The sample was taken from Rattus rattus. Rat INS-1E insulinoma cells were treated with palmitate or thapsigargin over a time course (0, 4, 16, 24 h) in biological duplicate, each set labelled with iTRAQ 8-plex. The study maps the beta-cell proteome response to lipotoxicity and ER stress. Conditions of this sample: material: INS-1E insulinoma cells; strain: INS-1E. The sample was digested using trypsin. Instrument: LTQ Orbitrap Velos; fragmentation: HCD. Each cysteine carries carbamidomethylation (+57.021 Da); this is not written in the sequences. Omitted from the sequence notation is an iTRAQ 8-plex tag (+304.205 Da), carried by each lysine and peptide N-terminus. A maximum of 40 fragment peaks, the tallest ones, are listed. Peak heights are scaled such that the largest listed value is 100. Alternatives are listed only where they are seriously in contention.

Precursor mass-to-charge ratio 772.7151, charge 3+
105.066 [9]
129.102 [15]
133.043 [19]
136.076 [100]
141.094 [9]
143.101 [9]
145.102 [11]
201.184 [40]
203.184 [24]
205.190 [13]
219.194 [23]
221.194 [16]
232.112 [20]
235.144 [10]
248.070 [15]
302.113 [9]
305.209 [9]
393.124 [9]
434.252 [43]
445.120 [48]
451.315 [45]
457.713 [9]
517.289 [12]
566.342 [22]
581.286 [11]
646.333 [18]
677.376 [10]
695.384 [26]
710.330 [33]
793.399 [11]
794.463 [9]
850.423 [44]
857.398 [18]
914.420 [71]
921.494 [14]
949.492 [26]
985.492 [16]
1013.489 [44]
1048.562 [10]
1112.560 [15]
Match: EM(ox)EFGVVYSCVEDK
How sure: high, 99%
Elemental formula: C87[13C]14H158N22[15N]2O33S2; Calculated mass: 2315.1275 Da; Precursor mass error: -1.7 ppm; Intensity explained: 68%; Cleavages seen: 10 of 13; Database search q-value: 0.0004; Source protein: Inositol monophosphatase 1 (Impa1, P97697); Neutral mass: 2315.123 Da
Peak annotations:
133.043,immonium C(cam)
136.076,immonium Y
248.070,internal SC
305.209,cleaved tag
434.252,b1
451.315,y1
517.289,b2-64
566.342,y2
581.286,b2
646.333,b3-64
677.376,y3-18
695.384,y3
710.330,b3
793.399,b4-64
850.423,b5-64
857.398,b4
914.420,b5
949.492,b6-64
985.492,a6
1013.489,b6
1048.562,b7-64
1112.560,b7